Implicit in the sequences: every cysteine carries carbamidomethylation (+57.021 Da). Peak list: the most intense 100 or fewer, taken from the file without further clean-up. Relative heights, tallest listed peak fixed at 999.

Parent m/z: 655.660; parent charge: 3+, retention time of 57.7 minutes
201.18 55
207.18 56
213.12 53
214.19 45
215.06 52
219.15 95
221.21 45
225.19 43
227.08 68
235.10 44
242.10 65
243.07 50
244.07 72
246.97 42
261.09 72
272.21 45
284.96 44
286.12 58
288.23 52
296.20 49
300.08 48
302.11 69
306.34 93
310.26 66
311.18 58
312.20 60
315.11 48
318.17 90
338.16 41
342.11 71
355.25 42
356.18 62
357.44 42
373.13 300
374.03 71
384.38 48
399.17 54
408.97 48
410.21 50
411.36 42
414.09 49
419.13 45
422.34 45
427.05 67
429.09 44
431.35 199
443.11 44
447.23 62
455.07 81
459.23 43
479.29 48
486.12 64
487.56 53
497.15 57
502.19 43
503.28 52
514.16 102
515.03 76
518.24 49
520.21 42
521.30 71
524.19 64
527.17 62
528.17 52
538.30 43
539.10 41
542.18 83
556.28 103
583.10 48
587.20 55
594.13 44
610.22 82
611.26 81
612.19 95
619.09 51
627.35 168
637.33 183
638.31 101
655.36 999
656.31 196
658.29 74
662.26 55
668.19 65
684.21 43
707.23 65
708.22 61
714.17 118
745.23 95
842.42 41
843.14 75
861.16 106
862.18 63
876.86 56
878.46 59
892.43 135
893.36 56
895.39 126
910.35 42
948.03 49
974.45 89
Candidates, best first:
  MPEDLQM(ox)LVFSATIPEK, 0.90
  M(ox)PEDLQMLVFSATIPEK, 0.05
PTMs: oxidation on M7 | Molecular formula: C87H141N19O28S2 | Bonds covered: 8 of 16 | Protein: DEAD-box ATP-dependent RNA helicase CshB (cshB, P54475) | Precursor neutral mass: 1963.958 Da
Fragment assignments (top candidate): 373.13: y3, 486.12: y4, 587.20: y5, 658.29: y6, 745.23: y7, 892.43: y8, 714.17: b6, 861.16: b7, 455.07: b4-H2O, 974.45: b8 or y9-NH3, 374.03: y3 iso1, 862.18: b7 iso1, 893.36: y8 iso1

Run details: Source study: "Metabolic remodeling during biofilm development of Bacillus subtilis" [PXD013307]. Sample from Bacillus subtilis subsp. subtilis NCIB 3610 = ATCC 6051 = DSM 10. Sample details: strain: NCIB 3610; material: pellicle biofilm cells; time: 28 h. Digestion was done with trypsin. Frag. method: HCD. Fragment tolerance: 0.5 m/z.